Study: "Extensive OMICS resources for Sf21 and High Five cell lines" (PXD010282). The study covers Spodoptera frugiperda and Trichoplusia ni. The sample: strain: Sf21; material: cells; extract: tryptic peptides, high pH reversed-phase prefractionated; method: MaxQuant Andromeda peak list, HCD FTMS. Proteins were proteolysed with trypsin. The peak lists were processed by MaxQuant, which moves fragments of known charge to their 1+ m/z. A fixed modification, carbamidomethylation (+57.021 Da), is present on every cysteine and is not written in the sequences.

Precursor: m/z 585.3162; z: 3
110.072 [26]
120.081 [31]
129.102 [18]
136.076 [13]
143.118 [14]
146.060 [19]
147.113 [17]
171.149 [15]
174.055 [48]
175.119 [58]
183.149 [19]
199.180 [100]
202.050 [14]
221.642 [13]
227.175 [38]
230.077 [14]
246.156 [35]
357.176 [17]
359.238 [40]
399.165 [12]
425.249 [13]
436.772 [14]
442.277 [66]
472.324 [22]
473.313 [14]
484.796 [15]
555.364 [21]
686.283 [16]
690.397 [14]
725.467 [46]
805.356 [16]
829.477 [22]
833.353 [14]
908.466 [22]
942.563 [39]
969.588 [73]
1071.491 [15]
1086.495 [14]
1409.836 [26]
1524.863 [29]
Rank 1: NDDANRFPVGILPLGR, probability 99%
Formula: C77H124N24O23 | Precursor error: -0.2 ppm | Intensity explained: 35% | Cleavages seen: 9 of 15 | Observed mass: 1752.927 Da
Peak identities:
175.119: y1
442.277: y4
221.642: y4^2+
555.364: y5
725.467: y7
1409.836: y13
1524.863: y14
230.077: b2
686.283: b6
833.353: b7
1086.495: b10
425.249: y4-NH3
805.356: a7
120.081: imm F